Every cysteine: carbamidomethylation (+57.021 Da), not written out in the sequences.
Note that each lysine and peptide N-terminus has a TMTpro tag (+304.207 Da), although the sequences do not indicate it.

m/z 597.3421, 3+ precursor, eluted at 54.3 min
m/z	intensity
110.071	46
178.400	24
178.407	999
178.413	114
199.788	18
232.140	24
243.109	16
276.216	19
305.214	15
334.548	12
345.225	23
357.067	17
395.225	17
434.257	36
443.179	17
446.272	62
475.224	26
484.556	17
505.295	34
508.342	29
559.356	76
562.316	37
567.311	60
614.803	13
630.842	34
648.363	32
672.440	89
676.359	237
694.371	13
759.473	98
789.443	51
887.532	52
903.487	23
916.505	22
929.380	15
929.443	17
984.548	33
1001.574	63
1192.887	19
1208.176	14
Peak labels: y2 +GR = 232.140 | y3 +L = 345.225 | y4 +T = 446.272 | y5 +L = 559.356 | y6 +L = 672.440 | y7 +S = 759.473 | y8 +Q = 887.532 | y9 +N = 1001.574 | b1 +E = 434.257 | b2 +A = 505.295 | b3 +G = 562.316 | b4 +N = 676.359 | b5 +I = 789.443 | b6 +N = 903.487 | y9-NH3 = 984.548 | a4 = 648.363 | int AGN = 243.109 | cleaved tag = 305.214
Match: EAGNINQSLLTLGR
Confidence: 0.99
Molecular formula: C70[13C]7H133N21[15N]2O25
Precursor mass error: +1.5 ppm
Share of listed intensity explained: 39%
Bonds covered: 12 of 13
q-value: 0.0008
Protein match: Kinesin-like protein KIF11 (KIF11, P52732)
Location: 284-297
Taxon: Homo sapiens
Neutral mass: 1789.004 Da
Stretches of unproven order: G13-R14

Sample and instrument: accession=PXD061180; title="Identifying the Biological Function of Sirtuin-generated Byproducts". The sample comes from Homo sapiens. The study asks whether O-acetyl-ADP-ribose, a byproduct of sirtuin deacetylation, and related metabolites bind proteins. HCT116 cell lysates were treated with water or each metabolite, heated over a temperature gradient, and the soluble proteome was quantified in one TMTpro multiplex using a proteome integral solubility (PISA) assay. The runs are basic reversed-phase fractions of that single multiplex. Sample conditions: strain: HCT116; material: cell lysate; extract: soluble fraction after 48-58 °C heat gradient; multiplexed treatments: water control, O-acetyl-ADP-ribose, ADP-ribose, nicotinamide, NAD, AMP (1 mM each). The proteins had been digested by trypsin. The measurements used Orbitrap Fusion Lumos as the mass spectrometer and HCD for fragmentation.